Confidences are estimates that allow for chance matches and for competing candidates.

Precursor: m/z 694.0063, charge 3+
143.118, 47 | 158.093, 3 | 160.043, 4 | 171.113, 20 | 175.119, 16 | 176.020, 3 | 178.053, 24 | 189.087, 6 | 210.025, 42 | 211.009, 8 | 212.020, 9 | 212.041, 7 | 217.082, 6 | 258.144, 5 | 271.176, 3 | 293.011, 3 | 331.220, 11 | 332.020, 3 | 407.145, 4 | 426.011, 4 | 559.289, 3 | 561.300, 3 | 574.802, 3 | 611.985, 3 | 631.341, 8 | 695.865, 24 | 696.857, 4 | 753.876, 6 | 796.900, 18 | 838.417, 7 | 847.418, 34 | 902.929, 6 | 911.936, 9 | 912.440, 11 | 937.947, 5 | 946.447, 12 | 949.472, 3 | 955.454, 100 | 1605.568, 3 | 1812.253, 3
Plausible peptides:
1. AVSETSDELAKWYGPDRR (prob. 99%)
Modifications: none | Chemical formula: C90H138N26O31 | Bond coverage: 10 of 17 | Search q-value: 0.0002 | Neutral mass: 2078.997 Da
Annotated peaks: 143.118 [a2] | 158.093 [y1-17] | 171.113 [b2] | 175.119 [y1] | 189.087 [internal-TS] | 217.082 [internal-SE] | 258.144 [b3] | 331.220 [y2] | 574.802 [y9(2+)] | 631.341 [y10(2+)] | 695.865 [y11(2+)] | 796.900 [y13(2+)] | 838.417 [y14-18(2+)] | 847.418 [y14(2+)] | 902.929 [y15-18(2+)] | 911.936 [y15(2+)] | 912.440 [y15(2+)+i] | 946.447 [y16-18(2+)] | 949.472 [y7] | 955.454 [y16(2+)]

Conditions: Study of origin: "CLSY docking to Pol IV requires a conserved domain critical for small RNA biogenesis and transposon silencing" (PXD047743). Source organism: Arabidopsis thaliana. Recorded for this sample: material: flowers, immunoprecipitated. Enzyme: trypsin. The peptides were measured on Q Exactive.